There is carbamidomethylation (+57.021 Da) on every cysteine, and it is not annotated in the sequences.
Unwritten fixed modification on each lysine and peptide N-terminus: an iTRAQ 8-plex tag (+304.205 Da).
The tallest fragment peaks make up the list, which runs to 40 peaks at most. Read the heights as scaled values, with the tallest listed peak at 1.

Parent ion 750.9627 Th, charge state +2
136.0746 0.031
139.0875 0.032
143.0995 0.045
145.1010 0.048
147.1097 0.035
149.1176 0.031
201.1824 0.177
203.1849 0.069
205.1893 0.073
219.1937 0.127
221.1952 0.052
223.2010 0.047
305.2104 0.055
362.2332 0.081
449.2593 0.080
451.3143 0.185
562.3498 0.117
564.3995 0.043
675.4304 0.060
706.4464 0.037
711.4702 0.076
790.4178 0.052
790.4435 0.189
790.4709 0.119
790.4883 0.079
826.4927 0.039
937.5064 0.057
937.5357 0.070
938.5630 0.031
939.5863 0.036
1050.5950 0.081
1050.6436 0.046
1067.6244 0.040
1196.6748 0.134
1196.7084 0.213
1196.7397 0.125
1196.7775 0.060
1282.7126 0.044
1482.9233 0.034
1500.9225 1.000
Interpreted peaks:
451.3143,y1
564.3995,y2
711.4702,y3
826.4927,y4
939.5863,y5
362.2332,b1
449.2593,b2
562.3498,b3
675.4304,b4
790.4709,b5
937.5357,b6
1050.5950,b7
1500.9225,precursor
305.2104,intact tag
Rank 1: GSLLDFLK, 99%
Monoisotopic mass: 1499.9173 Da | Precursor error: -4.3 ppm | Explained intensity: 52% | Bond coverage: 7 of 7 | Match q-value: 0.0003 | Neutral mass: 1499.911 Da

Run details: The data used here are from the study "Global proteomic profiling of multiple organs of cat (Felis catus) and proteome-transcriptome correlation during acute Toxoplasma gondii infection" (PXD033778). Sampled organism(s): Felis catus. Experimental condition: time: 7 days post-infection. The digesting enzyme was trypsin. Source instrument: TripleTOF 5600.